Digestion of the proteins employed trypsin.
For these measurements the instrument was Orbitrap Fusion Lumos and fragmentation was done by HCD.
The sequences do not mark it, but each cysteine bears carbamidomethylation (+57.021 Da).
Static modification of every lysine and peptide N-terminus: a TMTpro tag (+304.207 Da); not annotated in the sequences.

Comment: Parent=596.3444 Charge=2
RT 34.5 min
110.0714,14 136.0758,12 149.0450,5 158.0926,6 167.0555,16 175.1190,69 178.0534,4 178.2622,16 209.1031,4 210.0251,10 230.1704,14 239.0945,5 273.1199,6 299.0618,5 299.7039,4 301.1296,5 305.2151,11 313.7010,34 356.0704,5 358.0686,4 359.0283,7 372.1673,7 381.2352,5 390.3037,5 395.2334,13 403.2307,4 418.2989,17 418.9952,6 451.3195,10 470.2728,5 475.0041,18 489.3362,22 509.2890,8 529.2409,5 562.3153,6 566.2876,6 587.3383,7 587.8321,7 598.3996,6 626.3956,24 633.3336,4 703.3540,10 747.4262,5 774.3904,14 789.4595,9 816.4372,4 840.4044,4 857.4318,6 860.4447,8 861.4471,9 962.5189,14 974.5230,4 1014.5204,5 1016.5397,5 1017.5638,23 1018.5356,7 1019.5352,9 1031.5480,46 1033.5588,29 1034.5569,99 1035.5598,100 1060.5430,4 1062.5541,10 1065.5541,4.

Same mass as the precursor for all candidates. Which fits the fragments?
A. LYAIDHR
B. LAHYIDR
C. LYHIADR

Best fit: B
Tally of matched b and y ions: 5 for A, 11 for B and 5 for C.

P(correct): 0.95
Assignments: 175.1190: y1 | 403.2307: y3 | 703.3540: y5 | 774.3904: y6 | 418.2989: b1 | 489.3362: b2 | 626.3956: b3 | 789.4595: b4 | 395.2334: b4 2+ | 1017.5638: b6 | 509.2890: b6 2+ | 158.0926: y1-NH3 | 273.1199: y2-NH3 | 390.3037: a1 | 598.3996: a3 | 587.3383: precursor-H2O 2+ | 587.8321: precursor-NH3 2+ | 372.1673: AHY internal | 529.2409: HYID internal | 110.0714: Imm-H | 136.0758: Imm-Y | 305.2151: cleaved tag